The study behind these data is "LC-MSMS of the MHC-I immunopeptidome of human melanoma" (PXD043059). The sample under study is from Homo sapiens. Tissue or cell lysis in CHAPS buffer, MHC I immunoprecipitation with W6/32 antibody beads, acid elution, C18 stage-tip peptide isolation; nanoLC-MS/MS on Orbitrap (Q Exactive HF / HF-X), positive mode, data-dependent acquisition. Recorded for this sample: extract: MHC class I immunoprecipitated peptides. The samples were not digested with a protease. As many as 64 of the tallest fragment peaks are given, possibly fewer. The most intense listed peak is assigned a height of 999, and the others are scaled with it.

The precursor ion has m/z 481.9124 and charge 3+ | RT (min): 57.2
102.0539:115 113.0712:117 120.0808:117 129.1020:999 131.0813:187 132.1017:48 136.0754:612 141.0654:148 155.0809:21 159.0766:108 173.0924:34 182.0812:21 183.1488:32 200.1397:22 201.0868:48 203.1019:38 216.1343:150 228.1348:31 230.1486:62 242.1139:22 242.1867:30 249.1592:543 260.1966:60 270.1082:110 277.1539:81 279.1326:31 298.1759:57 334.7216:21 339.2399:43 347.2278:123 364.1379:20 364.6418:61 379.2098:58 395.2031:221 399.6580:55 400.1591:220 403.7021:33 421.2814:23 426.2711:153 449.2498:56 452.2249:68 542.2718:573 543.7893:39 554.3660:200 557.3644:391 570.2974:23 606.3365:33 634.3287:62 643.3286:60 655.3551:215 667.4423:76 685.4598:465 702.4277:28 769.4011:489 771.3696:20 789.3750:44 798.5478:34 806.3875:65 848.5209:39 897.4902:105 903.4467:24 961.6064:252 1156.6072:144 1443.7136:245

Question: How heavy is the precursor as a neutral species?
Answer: The value is 1442.715 Da, the product of (m/z − 1.00728) and 3.

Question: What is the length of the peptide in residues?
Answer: It has 13 residues.

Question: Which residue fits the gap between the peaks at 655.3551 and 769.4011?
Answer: Spacing 114.0460 -> asparagine (N), residue mass 114.0429.

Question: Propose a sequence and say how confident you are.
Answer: GTEASTKNIFGRY
Estimated confidence: 99%

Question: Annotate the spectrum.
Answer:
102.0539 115 imm. E
113.0712 117 n/a
120.0808 117 imm. F
129.1020 999 n/a
131.0813 187 a2
132.1017 48 n/a
136.0754 612 imm. Y
141.0654 148 b2-H2O
155.0809 21 n/a
159.0766 108 b2
173.0924 34 n/a
182.0812 21 y1
183.1488 32 n/a
200.1397 22 n/a
201.0868 48 n/a
203.1019 38 n/a
216.1343 150 n/a
228.1348 31 n/a
230.1486 62 n/a
242.1139 22 n/a
242.1867 30 n/a
249.1592 543 n/a
260.1966 60 n/a
270.1082 110 b3-H2O
277.1539 81 n/a
279.1326 31 n/a
298.1759 57 n/a
334.7216 21 n/a
339.2399 43 n/a
347.2278 123 n/a
364.1379 20 n/a
364.6418 61 n/a
379.2098 58 n/a
395.2031 221 y3
399.6580 55 n/a
400.1591 220 n/a
403.7021 33 n/a
421.2814 23 n/a
426.2711 153 n/a
449.2498 56 y7 2+
452.2249 68 n/a
542.2718 573 y4
543.7893 39 n/a
554.3660 200 n/a
557.3644 391 n/a
570.2974 23 y10-NH3 2+
606.3365 33 n/a
634.3287 62 y11-H2O 2+
643.3286 60 y11 2+
655.3551 215 y5
667.4423 76 n/a
685.4598 465 n/a
702.4277 28 n/a
769.4011 489 y6
771.3696 20 b8-H2O
789.3750 44 b8
798.5478 34 n/a
806.3875 65 n/a
848.5209 39 n/a
897.4902 105 y7
903.4467 24 n/a
961.6064 252 n/a
1156.6072 144 y10
1443.7136 245 precursor

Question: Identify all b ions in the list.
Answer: b2 and b8.